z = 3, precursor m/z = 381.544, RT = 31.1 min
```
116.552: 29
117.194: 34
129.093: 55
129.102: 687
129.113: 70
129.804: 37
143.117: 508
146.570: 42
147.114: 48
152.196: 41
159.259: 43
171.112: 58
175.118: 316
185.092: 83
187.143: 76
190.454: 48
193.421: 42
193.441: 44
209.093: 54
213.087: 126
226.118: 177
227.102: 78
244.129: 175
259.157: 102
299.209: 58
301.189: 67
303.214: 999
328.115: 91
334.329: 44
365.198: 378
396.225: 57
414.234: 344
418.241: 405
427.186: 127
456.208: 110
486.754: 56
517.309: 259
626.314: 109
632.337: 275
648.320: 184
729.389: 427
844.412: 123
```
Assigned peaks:
- 175.118: y1
- 303.214: y2
- 418.241: y3
- 517.309: y4
- 259.157: y4 2+
- 632.337: y5
- 729.389: y6
- 365.198: y6 2+
- 844.412: y7
- 486.754: y8 2+
- 171.112: b2
- 299.209: b3
- 414.234: b4
- 626.314: b6
- 396.225: b4-H2O
- 143.117: a2
- 185.092: internal DP-CO
- 213.087: internal DP
- 244.129: internal KD
- 328.115: internal DPD
- 456.208: internal KDPD
- 129.113: imm. R
First choice: GLKDPDVDKR, almost certain, 99%
Mods: none
Bond coverage: 8 of 9
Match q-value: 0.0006

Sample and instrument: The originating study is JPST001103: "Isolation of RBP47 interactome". This one is from Arabidopsis thaliana. Experimental condition: material: leaf; extract: anti-GFP immunoprecipitate, on-bead tryptic digest. For digestion, trypsin was used. Measurements were performed with LTQ Orbitrap as the instrument.